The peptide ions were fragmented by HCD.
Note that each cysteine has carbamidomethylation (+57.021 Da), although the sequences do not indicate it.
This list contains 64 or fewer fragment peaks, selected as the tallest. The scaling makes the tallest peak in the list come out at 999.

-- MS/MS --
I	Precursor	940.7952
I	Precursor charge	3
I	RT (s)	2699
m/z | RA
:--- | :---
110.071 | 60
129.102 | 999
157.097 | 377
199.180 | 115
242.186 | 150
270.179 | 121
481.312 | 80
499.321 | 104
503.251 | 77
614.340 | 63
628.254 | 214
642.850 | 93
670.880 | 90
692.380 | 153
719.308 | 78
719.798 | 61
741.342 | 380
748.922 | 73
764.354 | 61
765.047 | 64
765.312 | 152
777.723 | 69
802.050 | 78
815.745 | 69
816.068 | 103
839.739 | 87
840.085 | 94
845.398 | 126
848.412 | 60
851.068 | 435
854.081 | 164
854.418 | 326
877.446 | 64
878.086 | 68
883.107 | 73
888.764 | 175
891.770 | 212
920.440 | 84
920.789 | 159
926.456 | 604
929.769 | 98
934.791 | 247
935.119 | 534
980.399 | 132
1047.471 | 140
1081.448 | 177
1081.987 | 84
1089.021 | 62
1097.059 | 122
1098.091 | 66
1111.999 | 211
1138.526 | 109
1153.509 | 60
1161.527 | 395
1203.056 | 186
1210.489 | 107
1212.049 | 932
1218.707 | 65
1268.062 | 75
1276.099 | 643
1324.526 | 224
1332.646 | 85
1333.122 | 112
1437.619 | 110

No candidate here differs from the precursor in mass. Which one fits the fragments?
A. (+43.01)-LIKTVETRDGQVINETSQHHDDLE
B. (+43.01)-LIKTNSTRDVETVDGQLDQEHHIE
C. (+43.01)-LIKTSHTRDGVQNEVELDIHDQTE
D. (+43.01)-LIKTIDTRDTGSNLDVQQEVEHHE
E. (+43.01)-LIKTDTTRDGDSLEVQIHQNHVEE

The answer is (+43.01)-LIKTVETRDGQVINETSQHHDDLE, option A. Ion types: b and y; matched: 21 for A, 7 for B, 7 for C, 8 for D and 9 for E.

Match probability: 99%
Identified fragments:
- y5, 628.254
- y6, 765.312
- y8, 980.399
- y9, 1081.448
- y10, 1210.489
- y11, 1324.526
- y12, 1437.619
- y12++, 719.308
- y18++, 1047.471
- y19++, 1111.999
- y20++, 1161.527
- y21++, 1212.049
- y22++, 1276.099
- y22+++, 851.068
- y23++, 1332.646
- y23+++, 888.764
- b1, 157.097
- b2, 270.179
- b4, 499.321
- b11++, 642.850
- b12++, 692.380
- b13++, 748.922
- b19++, 1097.059
- y21-H2O++, 1203.056
- b4-H2O, 481.312
- a1, 129.102
- a2, 242.186
- precursor-H2O+++, 934.791
- precursor-NH3+++, 935.119
- immonium H, 110.071